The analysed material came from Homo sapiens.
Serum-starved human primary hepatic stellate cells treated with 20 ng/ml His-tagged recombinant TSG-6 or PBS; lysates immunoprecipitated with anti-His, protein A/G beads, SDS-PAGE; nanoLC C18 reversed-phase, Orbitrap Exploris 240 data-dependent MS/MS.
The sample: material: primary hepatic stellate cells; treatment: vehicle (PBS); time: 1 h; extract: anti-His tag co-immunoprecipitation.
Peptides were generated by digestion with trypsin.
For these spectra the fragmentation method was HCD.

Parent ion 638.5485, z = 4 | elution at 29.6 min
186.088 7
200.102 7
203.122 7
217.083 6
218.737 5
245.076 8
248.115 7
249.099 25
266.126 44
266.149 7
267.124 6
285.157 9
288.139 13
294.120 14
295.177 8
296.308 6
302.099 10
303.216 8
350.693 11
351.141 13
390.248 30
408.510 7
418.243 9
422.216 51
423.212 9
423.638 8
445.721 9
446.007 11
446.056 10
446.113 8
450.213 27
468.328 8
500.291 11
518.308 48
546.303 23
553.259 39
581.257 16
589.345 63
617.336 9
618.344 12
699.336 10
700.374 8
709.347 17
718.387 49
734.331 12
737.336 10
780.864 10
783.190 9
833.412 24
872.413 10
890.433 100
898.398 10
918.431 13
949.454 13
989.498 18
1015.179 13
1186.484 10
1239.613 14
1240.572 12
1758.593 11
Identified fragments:
890.433,y8
589.345,y5
422.216,b4
718.387,y6
518.308,y4
266.126,b2
553.259,b5
390.248,y3
249.099,b2-NH3
833.412,y7
989.498,y9
709.347,b7
1239.613,y11
288.139,internal GVM
500.291,y4-H2O
350.693,y6-H2O 2+
872.413,y8-H2O
302.099,internal GDE
285.157,internal QK(+27.99)
445.721,y8 2+
700.374,y6-H2O
295.177,y5 2+
303.216,y2
245.076,internal DE
200.102,internal AQ
248.115,b2-H2O
186.088,internal QG
217.083,internal DE-CO
Best candidate: HQGVMVGM(+15.99)GQK(+27.99)DSYVGDEAQSKR [tentative, 50%] or HQGVMVGM(+15.99)GQKDS(+27.99)YVGDEAQSKR [speculative, 20%]
These differ only in where the modification sits.
Observed mass: 2550.165 Da